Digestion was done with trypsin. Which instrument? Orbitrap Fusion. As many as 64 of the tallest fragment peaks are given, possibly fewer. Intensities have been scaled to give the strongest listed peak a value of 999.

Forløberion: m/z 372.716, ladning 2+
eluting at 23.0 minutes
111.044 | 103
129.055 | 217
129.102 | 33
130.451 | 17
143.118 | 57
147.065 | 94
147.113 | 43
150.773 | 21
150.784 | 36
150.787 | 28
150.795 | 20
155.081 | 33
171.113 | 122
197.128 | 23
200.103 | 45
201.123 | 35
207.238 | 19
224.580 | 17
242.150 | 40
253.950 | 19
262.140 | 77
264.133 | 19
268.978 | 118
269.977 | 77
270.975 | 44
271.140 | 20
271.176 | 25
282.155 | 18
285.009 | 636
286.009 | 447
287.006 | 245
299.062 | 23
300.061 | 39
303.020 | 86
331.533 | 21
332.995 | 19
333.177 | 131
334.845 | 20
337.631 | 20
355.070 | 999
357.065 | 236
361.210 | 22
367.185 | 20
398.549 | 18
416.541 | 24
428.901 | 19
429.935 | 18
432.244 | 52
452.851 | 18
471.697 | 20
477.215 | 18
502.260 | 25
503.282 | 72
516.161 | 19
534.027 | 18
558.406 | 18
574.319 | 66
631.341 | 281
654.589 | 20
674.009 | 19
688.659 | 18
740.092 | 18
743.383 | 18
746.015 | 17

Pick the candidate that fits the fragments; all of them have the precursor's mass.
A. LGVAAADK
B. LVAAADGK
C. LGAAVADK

Answer: C

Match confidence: almost certain, 99%
Interpreted peaks:
* 147.11 = y1
* 262.14 = y2
* 333.18 = y3
* 432.24 = y4
* 503.28 = y5
* 574.32 = y6
* 631.34 = y7
* 171.11 = b2
* 242.15 = b3
* 129.10 = y1-H2O
* 143.12 = a2